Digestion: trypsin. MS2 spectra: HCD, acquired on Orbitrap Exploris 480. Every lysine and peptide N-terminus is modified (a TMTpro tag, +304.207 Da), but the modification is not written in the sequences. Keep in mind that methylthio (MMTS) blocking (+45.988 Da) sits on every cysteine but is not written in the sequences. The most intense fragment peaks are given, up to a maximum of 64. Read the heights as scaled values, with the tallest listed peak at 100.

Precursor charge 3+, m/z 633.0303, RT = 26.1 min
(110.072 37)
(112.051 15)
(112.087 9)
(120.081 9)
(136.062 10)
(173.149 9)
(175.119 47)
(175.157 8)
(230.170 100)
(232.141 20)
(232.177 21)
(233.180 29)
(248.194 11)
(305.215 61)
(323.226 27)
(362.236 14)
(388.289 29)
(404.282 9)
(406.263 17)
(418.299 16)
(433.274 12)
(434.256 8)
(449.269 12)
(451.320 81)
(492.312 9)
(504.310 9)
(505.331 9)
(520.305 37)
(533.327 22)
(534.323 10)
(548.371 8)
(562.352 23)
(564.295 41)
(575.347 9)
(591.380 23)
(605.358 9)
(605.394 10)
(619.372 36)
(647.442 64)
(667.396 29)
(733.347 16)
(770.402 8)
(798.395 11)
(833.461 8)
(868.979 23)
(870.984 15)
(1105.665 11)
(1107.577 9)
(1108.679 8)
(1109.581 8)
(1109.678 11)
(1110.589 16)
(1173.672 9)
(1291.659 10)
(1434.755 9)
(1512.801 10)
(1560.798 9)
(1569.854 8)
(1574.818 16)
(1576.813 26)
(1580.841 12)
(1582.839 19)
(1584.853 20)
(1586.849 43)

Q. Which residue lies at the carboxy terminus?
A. Lysine, written K.

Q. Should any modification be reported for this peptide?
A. Modifications to report: none.

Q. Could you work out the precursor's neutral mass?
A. Applying (m/z − 1.00728) × 3 yields 1896.069 Da.

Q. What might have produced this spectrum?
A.
1) GSDSFKSEK 0.98

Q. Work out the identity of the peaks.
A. 120.08 = imm F; 305.22 = intact tag; 362.24 = b1; 449.27 = b2; 451.32 = y1; 562.35 = y2-H2O; 564.30 = b3; 667.40 = y3; 770.40 = a5; 798.40 = b5

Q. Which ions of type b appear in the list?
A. b1, b2, b3 and b5.

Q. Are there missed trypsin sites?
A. The count is 1, after K6.

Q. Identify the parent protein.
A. THO complex subunit 2 (THOC2, Q8NI27), residues 1541 to 1549.